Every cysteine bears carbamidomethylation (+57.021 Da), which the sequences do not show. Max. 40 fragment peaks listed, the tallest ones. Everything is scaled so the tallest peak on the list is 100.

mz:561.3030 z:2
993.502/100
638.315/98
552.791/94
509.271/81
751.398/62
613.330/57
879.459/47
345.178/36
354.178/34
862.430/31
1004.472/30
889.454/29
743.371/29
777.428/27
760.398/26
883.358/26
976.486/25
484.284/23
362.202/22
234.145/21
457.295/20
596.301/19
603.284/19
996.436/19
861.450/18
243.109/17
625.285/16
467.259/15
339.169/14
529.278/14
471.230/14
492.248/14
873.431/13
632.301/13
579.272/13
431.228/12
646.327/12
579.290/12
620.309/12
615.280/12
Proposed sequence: KNQLEFQSK, secure
Monoisotopic mass: 1120.5877 Da
Matched intensity: 73%
Backbone bonds with an ion: 7 of 8
Order not fixed by the main ion series: S8-K9
Peak identities: {"y2": 234.145, "y3": 362.202, "y4": 509.271, "y5": 638.315, "y6": 751.398, "y7": 879.459, "y8": 993.502, "b4": 484.284, "b5": 613.330, "b6": 760.398, "y3-NH3": 345.178, "y4-NH3": 492.248, "y5-H2O": 620.309, "y7-H2O": 861.450, "y7-NH3": 862.430, "y7-H2O^2": 431.228, "b3-NH3": 354.178, "b4-NH3": 467.259, "b5-NH3": 596.301, "b6-NH3": 743.371, "p-NH3^2": 552.791, "int(NQ)": 243.109}

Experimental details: Taxonomy: Adineta vaga. Conditions of this sample: material: whole animal soluble protein extract. Digestion of the proteins employed trypsin. Acquisition instrument: timsTOF Pro.